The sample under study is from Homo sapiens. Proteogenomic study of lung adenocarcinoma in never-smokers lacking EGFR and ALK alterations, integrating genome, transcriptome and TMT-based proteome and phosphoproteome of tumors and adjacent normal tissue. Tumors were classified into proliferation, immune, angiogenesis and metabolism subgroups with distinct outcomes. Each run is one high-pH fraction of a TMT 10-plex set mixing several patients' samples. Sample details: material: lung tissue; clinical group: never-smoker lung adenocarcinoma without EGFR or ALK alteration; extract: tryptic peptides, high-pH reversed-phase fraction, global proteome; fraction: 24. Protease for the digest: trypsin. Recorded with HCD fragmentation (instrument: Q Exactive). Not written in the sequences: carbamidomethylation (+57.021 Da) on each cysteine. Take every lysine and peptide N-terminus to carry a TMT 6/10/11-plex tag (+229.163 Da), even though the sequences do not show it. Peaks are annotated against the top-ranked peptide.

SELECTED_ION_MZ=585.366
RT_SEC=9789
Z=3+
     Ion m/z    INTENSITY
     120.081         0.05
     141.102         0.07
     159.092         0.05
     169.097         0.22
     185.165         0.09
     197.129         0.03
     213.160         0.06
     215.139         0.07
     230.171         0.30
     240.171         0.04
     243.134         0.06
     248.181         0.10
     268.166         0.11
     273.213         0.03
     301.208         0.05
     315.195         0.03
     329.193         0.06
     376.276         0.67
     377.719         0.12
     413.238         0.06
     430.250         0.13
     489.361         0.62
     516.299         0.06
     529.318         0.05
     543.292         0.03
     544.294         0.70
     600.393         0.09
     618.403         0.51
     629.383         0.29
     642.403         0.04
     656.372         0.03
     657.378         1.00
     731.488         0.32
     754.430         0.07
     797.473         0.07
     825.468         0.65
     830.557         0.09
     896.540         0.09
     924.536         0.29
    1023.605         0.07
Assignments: {"141.102": "PA-CO internal", "169.097": "PA internal", "185.165": "VI-CO internal", "213.160": "VI internal", "215.139": "IE-CO internal", "230.171": "whole tag", "243.134": "IE internal", "268.166": "PAV internal", "273.213": "a1", "301.208": "b1", "376.276": "y1", "430.250": "b2", "489.361": "y2", "516.299": "a3", "544.294": "b3", "600.393": "y3-H2O", "618.403": "y3", "629.383": "a4", "657.378": "b4", "731.488": "y4", "754.430": "b5", "797.473": "a6", "825.468": "b6", "830.557": "y5", "896.540": "a7", "924.536": "b7", "1023.605": "b8"}
Possible sequences:
1. AENIPAVVIEIK | 0.99
Mods: only the fixed ones
Theoretical neutral mass: 1753.0755 Da
Intensity explained: 91%
Bond coverage: 11 of 11
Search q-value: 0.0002
Source protein: Proton-coupled zinc antiporter SLC30A1 (SLC30A1, Q9Y6M5)
Location: 485-496
Species: Homo sapiens
Neutral mass: 1753.076 Da
Order not fixed by the main ion series: none